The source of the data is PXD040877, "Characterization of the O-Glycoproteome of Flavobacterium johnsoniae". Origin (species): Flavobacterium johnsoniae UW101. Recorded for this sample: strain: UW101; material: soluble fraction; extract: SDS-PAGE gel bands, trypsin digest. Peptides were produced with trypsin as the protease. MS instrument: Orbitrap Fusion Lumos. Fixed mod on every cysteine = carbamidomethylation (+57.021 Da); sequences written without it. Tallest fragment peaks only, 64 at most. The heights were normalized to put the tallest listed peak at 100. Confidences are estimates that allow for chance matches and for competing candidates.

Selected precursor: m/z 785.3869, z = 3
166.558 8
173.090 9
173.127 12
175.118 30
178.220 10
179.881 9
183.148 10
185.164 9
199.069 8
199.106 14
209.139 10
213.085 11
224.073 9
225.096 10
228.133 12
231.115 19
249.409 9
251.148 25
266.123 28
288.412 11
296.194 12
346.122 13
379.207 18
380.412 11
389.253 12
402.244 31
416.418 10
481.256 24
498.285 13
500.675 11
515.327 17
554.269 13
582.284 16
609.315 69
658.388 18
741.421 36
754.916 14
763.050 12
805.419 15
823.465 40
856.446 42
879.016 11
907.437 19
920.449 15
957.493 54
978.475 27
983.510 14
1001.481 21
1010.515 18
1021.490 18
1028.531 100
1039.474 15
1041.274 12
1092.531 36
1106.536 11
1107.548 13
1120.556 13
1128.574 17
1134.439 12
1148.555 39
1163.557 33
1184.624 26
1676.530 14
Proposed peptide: VMIHQPSGGAQGVATDM[Oxidation]E[Methyl]INLR (90%)
Modified residues: oxidation on M17 and methylation on E18; Monoisotopic mass: 2353.1519 Da; Explained intensity: 56%; Cleavages seen: 15 of 21; Species: Flavobacterium johnsoniae; Neutral mass: 2353.139 Da; Order taken from the database: V1-M2, I3-H4, P6-G9, N20-L21
Ion assignments: y1 175.118, int(GVA) 228.133, b2 231.115, int(IHQ) 379.207, y3 402.244, b4 481.256, y4 515.327, b12++ 582.284, b5 609.315, y5 658.388, y6-CH4SO 741.421, y6 805.419, y7-CH4SO 856.446, b9 907.437, y7 920.449, y8-CH4SO 957.493, b10 978.475, y8 1021.490, y9-CH4SO 1028.531, y9 1092.531, b11 1106.536, b11 isotope 1107.548, b12 1163.557, y11-CH4SO 1184.624